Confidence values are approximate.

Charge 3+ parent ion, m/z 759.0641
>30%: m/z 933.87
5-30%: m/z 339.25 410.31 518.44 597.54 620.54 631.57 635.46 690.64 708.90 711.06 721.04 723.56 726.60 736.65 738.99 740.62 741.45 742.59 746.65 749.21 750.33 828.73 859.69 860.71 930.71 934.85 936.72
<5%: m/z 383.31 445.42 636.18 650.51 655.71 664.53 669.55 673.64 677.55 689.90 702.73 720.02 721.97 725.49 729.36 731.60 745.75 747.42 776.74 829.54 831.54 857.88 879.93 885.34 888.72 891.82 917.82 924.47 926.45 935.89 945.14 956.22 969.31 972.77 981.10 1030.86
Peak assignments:
339.25  b3
410.31  b4
518.44  y4
620.54  b6
631.57  y5
635.46  y11++
677.55  b7
708.90  b14++
726.60  y6-H2O
828.73  y15++
859.69  y7
930.71  y8
933.87  y17++
969.31  y18++
Peptide candidates:
* (pyro)-QLNAPLGDVDPEIADIIELEK 99%
Mods: cyclisation to pyroglutamate on the N-terminus
Chemical formula: C101H163N23O36
Monoisotopic mass: 2274.1631 Da
Backbone bonds with an ion: 9 of 20
Order not fixed by the main ion series: Q1-N3, P5-L6, D8-D10, P11-I13, D15-I16, E18-K21

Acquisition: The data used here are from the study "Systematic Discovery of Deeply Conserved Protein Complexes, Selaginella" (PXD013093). This one is from Selaginella moellendorffii. The sample: run type: fraction series; material: green tissue; extract: native protein extract, size exclusion chromatography; fraction: SEC fraction 20. Proteolysis: trypsin. Instrument used: Orbitrap Fusion Lumos. Fragment masses are of low resolution, good to about 0.5 m/z.